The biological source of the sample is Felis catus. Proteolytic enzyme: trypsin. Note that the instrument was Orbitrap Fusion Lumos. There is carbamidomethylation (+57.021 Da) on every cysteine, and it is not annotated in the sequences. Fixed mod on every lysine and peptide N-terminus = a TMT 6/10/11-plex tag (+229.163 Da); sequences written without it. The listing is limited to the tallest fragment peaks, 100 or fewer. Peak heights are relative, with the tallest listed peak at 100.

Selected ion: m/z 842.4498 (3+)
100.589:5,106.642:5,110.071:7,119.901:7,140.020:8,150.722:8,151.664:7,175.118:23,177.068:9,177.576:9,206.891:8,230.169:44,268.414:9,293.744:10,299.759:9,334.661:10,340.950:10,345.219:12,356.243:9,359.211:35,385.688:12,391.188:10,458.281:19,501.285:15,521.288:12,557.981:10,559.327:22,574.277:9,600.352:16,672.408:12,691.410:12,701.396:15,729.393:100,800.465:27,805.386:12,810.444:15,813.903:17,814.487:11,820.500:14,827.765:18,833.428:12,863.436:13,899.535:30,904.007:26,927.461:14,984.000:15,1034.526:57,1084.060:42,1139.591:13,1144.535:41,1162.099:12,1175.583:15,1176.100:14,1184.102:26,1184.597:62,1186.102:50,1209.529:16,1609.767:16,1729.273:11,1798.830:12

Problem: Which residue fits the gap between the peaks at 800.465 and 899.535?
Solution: A gap of 99.070 fits valine (V), residue mass 99.068.

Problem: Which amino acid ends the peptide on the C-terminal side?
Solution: Arginine (R).

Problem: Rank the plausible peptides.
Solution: {"EVTIQVPAGTRPISQPCASER": "99%"}

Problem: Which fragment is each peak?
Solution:
| m/z | ion |
|---|---|
| 175.118 | y1+ |
| 230.169 | tag ion |
| 359.211 | b1+ |
| 391.188 | y3+ |
| 458.281 | b2+ |
| 559.327 | b3+ |
| 672.408 | b4+ |
| 691.410 | b11++ |
| 800.465 | b5+ |
| 805.386 | y15-NH3++ |
| 813.903 | y15++ |
| 863.436 | y16++ |
| 899.535 | b6+ |
| 904.007 | b15++ |
| 927.461 | y17++ |
| 984.000 | y18++ |
| 1034.526 | y19++ |
| 1084.060 | y20++ |
| 1144.535 | y10+ |
| 1176.100 | b20++ |
| 1609.767 | y15-NH3+ |

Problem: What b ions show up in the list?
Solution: b1, b2, b3, b4, b5, b6, b11, b15 and b20.

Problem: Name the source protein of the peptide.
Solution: VWFA domain-containing protein (VWA8, A0ABI7Y807), residues 400 to 420.